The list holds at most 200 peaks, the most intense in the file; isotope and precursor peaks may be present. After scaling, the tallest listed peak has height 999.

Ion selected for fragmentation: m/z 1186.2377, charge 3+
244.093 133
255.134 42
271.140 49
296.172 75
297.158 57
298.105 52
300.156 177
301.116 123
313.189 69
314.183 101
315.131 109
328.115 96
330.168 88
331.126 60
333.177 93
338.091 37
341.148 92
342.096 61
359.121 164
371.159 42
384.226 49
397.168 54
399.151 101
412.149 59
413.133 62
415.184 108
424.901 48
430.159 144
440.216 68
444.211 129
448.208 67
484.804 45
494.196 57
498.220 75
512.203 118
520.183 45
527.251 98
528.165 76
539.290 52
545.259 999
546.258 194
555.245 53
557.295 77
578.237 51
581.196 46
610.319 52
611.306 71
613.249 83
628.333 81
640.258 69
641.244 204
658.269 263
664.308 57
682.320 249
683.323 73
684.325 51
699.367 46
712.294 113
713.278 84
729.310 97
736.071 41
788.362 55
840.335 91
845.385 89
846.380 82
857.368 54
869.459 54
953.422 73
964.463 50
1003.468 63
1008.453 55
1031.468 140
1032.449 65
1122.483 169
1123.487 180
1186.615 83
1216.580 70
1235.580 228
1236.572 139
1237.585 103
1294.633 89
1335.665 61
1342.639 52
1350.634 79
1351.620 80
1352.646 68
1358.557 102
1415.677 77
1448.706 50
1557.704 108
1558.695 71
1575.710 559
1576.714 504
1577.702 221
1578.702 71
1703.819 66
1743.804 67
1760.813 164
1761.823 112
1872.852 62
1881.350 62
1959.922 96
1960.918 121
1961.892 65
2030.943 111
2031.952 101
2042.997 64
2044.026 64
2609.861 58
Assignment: DLADNEAQINSELLAAQGKPQDIGGYYHPDDAK
Match confidence: very high
Modifications: none; Elemental formula: C153H234N42O56; Monoisotopic mass: 3555.6754 Da; Error: +4.5 ppm; Intensity explained: 67%; Backbone bonds with an ion: 18 of 32; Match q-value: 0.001; Source protein: Isocitrate dehydrogenase [NADP] (idh, A0A0K2G8E9); Residues: 691-723; Protein's organism: Nitrospira moscoviensis; Observed mass: 3555.691 Da; Residues the ladder does not order: D1-A3, N5-E6, I9-L14, A16-Q17, P20-D22, D31-K33
Assigned peaks: 244.093 = internal-NE | 271.140 = internal-AAQ | 300.156 = b3 | 301.116 = internal-ADN | 313.189 = internal-AQI | 314.183 = internal-QGK | 315.131 = internal-NEA | 328.115 = internal-PDD | 330.168 = internal-SEL | 331.126 = internal-NSE | 333.177 = y3 | 341.148 = internal-PQD | 359.121 = internal-DNE | 384.226 = internal-LAAQ | 397.168 = b4-H2O | 399.151 = internal-PDDA | 415.184 = b4 | 430.159 = internal-ADNE | 444.211 = internal-INSE | 448.208 = y4 | 512.203 = b5-NH3 | 527.251 = y5-H2O | 545.259 = y5 | 546.258 = y5 13C | 640.258 = b6-H2O | 641.244 = b6-NH3 | 658.269 = b6 | 664.308 = y6-H2O | 682.320 = y6 | 683.323 = y6 13C | 684.325 = y6 13C2 | 712.294 = b7-NH3 | 729.310 = b7 | 788.362 = y14++ | 840.335 = b8-NH3 | 845.385 = y7 | 857.368 = b8 | 953.422 = b9-NH3 | 1008.453 = y8 | 1122.483 = y10 | 1123.487 = y10 13C | 1235.580 = y11 | 1557.704 = y14-H2O | 1558.695 = y14-H2O 13C | 1575.710 = y14 | 1576.714 = y14 13C | 1703.819 = y15 | 1743.804 = y16-NH3 | 1760.813 = y16 | 1761.823 = y16 13C | 1959.922 = y18 | 1960.918 = y18 13C | 2030.943 = y19 | 2031.952 = y19 13C

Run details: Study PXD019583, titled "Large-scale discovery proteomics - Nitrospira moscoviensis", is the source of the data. The sample derives from Nitrospira moscoviensis. Conditions of this sample: strain: M-1; genome: NZ_CP011801.1; material: cells; medium: NOB mineral salts medium with nitrite; setting: membrane bioreactor, steady state; extract: membrane protein fraction (DDM solubilised). Enzyme used for proteolysis: trypsin. Instrument for these spectra: Q Exactive.